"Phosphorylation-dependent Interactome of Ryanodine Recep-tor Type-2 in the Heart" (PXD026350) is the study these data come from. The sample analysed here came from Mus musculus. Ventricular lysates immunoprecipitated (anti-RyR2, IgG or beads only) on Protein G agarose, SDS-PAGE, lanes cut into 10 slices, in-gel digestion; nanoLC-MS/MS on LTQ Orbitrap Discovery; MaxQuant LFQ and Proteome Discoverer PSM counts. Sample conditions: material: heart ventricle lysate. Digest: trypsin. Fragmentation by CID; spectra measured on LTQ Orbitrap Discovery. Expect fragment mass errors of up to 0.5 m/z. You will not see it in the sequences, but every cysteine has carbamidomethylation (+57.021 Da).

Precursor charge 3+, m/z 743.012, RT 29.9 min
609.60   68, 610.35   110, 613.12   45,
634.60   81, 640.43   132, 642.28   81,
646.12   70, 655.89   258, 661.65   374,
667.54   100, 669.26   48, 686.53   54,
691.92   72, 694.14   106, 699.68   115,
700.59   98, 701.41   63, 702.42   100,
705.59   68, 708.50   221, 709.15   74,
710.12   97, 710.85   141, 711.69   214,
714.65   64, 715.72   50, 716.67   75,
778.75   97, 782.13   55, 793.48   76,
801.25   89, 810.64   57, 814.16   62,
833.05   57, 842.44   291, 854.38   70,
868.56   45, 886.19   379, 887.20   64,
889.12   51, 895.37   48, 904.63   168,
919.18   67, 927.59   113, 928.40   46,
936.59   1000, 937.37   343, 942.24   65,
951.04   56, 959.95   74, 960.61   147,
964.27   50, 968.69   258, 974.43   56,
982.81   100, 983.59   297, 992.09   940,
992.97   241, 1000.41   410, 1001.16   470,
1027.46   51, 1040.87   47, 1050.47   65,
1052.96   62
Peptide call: NIQTSGFKDQNEM[Oxidation]M[Oxidation]SSLHK
Confidence: strong
Not ruled out: none found
Calculated mass: 2226.0045 Da
Bonds covered: 4 of 18
Neutral mass: 2226.014 Da
Order taken from the database: N1-I2, G6-K19
Interpreted peaks: y17³⁺ or y11-H2O²⁺ = 667.54; y14²⁺ = 842.44; y15²⁺ = 886.19; y16²⁺ = 936.59; y17²⁺ = 1000.41